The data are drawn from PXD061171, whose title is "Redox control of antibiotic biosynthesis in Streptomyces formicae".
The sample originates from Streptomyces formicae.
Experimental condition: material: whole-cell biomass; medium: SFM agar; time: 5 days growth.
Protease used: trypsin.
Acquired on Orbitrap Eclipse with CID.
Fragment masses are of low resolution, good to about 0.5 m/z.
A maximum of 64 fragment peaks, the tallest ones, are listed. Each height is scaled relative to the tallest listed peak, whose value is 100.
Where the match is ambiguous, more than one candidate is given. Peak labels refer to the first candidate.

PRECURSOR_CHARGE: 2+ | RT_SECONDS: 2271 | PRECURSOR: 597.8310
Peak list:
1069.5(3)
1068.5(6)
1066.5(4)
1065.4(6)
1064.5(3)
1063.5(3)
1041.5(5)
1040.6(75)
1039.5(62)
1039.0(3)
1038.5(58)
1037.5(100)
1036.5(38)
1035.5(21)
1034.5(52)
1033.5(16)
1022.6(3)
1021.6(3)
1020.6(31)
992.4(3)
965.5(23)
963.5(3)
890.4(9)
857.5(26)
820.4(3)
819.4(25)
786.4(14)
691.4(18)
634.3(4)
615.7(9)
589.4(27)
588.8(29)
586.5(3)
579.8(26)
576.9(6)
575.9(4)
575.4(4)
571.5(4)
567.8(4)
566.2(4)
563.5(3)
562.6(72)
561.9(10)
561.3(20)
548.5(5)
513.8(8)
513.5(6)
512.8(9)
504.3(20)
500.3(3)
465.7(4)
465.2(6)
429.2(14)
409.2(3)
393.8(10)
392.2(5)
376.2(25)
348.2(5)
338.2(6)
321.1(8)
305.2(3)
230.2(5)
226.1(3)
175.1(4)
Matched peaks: 175.1 -> y1; 338.2 -> y2; 409.2 -> y3; 634.3 -> y5; 691.4 -> y6; 819.4 -> y7; 376.2 -> b1; 504.3 -> b2; 561.3 -> b3; 786.4 -> b5; 857.5 -> b6; 1020.6 -> b7; 321.1 -> y2-NH3; 392.2 -> y3-NH3; 348.2 -> a1; 588.8 -> parent-H2O++; 820.4 -> y7 isotope; 1021.6 -> b7 isotope
Best match: (tmtpro)-AQGPQAYR
Estimated confidence: 99%
Competing matches: -
Mods: a TMTpro tag on the N-terminus; Elemental formula: C46[13C]7H84N14[15N]2O15; Calculated mass: 1193.6478 Da; Precursor mass error: -0.3 ppm; Peptide ends: one end was not made by the enzyme; Residues whose order the peaks leave open: P4-Q5